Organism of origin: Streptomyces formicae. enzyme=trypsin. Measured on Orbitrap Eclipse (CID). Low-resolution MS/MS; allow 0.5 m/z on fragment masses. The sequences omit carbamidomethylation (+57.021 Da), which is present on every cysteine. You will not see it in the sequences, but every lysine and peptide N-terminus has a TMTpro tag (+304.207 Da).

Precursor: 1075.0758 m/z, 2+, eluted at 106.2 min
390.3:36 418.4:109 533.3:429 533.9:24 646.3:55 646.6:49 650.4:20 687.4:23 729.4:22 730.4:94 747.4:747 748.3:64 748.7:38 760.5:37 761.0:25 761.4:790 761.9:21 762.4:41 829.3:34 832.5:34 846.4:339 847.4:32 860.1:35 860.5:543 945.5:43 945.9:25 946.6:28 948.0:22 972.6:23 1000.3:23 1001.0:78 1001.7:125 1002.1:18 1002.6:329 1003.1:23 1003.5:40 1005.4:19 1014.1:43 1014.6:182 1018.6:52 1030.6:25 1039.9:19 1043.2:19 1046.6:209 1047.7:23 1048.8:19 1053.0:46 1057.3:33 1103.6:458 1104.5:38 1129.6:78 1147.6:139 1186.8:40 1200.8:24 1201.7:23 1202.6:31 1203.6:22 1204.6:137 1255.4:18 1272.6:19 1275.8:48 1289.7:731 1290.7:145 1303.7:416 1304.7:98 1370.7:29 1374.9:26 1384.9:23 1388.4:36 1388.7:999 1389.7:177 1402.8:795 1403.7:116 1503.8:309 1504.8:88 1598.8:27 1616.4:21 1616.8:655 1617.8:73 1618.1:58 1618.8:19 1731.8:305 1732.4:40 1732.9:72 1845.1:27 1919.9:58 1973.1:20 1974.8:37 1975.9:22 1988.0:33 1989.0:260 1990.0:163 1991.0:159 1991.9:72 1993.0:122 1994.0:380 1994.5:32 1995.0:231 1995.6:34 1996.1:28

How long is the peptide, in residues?
Residues: 16.

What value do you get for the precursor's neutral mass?
2148.137 Da, from (m/z − 1.00728) × 2.

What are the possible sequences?
* LDLDVWTGVVPSWMAR [0.99]

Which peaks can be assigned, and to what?
390.3 is a1 | 418.4 is b1 | 533.3 is b2 | 646.3 is b3 | 650.4 is y5 | 729.4 is y6-H2O | 730.4 is y6-NH3 | 747.4 is y6 | 748.3 is y6 iso1 | 761.4 is b4 | 829.3 is y7-NH3 | 832.5 is a5 | 846.4 is y7 | 847.4 is y7 iso1 | 860.5 is b5 | 945.5 is y8 | 1002.6 is y9 | 1018.6 is a6 | 1046.6 is b6 | 1047.7 is b6 iso1 | 1103.6 is y10 | 1104.5 is y10 iso1 | 1129.6 is b7-H2O | 1147.6 is b7 | 1204.6 is b8 | 1275.8 is a9 | 1289.7 is y11 | 1290.7 is y11 iso1 | 1303.7 is b9 | 1304.7 is b9 iso1 | 1370.7 is y12-H2O | 1374.9 is a10 | 1384.9 is b10-H2O | 1388.7 is y12 | 1389.7 is y12 iso1 | 1402.8 is b10 | 1403.7 is b10 iso1 | 1503.8 is y13 | 1504.8 is y13 iso1 | 1598.8 is y14-H2O | 1616.8 is y14 | 1617.8 is y14 iso1 | 1731.8 is y15

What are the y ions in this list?
y5, y6, y7, y8, y9, y10, y11, y12, y13, y14 and y15.

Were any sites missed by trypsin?
No, none.

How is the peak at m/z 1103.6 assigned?
At m/z 1103.6 the ion is y10, which denotes the last 10 residues (TGVVPSWMAR), charge 1+.

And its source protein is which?
Uncharacterized protein (KY5_6406c, A0A291QIV9), residues 155 to 170.